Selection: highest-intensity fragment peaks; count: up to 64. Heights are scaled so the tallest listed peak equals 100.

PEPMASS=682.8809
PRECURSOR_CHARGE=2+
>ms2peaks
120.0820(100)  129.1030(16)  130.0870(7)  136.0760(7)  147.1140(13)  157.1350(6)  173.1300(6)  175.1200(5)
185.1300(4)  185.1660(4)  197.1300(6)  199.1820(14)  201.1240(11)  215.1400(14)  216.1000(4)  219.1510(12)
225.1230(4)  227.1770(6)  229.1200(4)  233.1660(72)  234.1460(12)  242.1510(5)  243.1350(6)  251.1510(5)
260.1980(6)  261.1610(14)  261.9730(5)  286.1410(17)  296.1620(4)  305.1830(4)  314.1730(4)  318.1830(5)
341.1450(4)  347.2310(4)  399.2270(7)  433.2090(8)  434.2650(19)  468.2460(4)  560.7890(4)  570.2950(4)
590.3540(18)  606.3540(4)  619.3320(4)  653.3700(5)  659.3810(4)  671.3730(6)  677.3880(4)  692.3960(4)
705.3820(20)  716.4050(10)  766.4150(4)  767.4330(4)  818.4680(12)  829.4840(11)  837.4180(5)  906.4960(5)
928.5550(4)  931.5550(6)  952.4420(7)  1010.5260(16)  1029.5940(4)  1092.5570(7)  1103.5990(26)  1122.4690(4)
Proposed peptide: FIGDLIDGVSISK via the M+1 peak (90%); alternatively LLQPFFEETLK (5%)
The fragments do not clearly separate these candidates.
Molecular formula: C62H102N14O20
Share of listed intensity explained: 65%
Precursor neutral mass: 1363.747 Da (M+1 peak)
Order taken from the database: F1-I2, G8-V9
Explained peaks (first sequence): 147.11: y1+, 234.15: y2+, 347.23: y3+, 434.27: y4+, 590.35: y6+, 705.38: y7+, 818.47: y8+, 931.56: y9+, 1103.60: y11+, 261.16: b2+, 318.18: b3+, 433.21: b4+, 659.38: b6+, 129.10: y1-H2O+, 130.09: y1-NH3+, 233.17: a2+, 173.13: int(SI-CO), 199.18: int(LI-CO), 201.12: int(SI), 227.18: int(LI), 229.12: int(DL), 286.14: int(IGD), 399.23: int(IGDL), 120.08: immonium F

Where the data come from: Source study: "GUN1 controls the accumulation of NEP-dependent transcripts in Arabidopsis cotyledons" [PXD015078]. Species: Arabidopsis thaliana. Protein cleavage by trypsin. Mass spectrometer used: Q Exactive.